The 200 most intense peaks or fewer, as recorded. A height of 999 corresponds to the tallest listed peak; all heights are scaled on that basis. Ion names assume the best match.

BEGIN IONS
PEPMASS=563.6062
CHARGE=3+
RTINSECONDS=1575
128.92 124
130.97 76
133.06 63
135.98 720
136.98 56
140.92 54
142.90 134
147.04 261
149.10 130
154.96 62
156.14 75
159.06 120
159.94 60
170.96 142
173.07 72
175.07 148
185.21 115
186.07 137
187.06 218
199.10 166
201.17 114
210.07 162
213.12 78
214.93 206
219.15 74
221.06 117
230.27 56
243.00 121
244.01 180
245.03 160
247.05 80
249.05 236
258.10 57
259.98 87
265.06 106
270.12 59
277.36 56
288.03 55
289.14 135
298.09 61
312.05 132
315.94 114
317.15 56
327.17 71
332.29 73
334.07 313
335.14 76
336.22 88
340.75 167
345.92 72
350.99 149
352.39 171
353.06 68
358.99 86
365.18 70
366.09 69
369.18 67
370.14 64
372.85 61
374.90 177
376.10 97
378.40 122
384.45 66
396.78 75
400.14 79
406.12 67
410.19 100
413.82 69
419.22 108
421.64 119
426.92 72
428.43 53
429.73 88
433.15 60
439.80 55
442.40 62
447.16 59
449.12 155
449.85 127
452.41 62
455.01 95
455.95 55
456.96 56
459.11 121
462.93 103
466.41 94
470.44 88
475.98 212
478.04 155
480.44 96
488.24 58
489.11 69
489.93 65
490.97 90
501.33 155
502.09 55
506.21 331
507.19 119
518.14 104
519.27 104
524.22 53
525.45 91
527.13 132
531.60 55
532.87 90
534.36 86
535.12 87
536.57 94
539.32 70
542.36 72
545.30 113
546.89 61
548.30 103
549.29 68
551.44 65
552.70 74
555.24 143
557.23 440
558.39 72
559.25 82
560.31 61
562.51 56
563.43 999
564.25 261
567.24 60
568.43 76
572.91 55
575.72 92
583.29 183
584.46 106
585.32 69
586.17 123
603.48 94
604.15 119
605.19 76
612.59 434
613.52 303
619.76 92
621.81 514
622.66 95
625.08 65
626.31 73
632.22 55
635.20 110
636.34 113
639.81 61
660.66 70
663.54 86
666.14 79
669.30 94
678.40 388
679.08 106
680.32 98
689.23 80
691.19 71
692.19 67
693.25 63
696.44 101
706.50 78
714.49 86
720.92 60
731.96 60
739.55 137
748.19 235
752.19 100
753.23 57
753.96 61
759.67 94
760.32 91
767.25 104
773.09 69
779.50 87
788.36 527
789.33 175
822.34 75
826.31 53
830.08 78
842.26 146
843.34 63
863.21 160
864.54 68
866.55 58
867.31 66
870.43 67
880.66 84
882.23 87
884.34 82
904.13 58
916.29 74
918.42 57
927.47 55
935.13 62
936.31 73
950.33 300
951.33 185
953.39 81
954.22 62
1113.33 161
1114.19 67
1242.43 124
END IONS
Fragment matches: 175.07 y1 +R, 312.05 y2 +H, 449.12 y3 +H, 506.21 y4 +G, 635.20 y5 +E, 748.19 y6 +L, 863.21 y7 +D, 950.33 y8 +S, 1113.33 y9 +Y, 557.23 y9 2+, 1242.43 y10 +E, 621.81 y10 2+, 678.40 y11 2+ +I, 788.36 y13 2+ +GY, 170.96 b2 +LG, 334.07 b3 +Y, 447.16 b4 +I, 826.31 b7 +EYS, 413.82 b7 2+, 135.98 Imm-Y, 507.19 y4 M+1, 951.33 y8 M+1, 1114.19 y9 M+1
Call: LGYIEYSDLEGHHR, confident, 99%
Modifications: none | Formula: C75H109N21O24 | Error: +0.8 ppm | Share of listed intensity explained: 23% | Backbone bonds with an ion: 13 of 13 | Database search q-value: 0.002 | From protein: Low-density lipoprotein receptor-related protein 2 (LRP2, P98164) | Location: 3386-3399 | Organism: Homo sapiens | Observed mass: 1687.797 Da | Residues the ladder does not order: none

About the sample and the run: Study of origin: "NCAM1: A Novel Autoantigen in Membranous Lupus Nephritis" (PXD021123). The sample analysed here came from Homo sapiens. Sample conditions: material: frozen kidney biopsy tissue; extract: IgG co-immunoprecipitation (protein G beads). Proteins were cut into peptides with trypsin. Instrument and fragmentation method: Orbitrap Fusion Lumos, HCD. Low-resolution MS/MS; allow 0.5 m/z on fragment masses.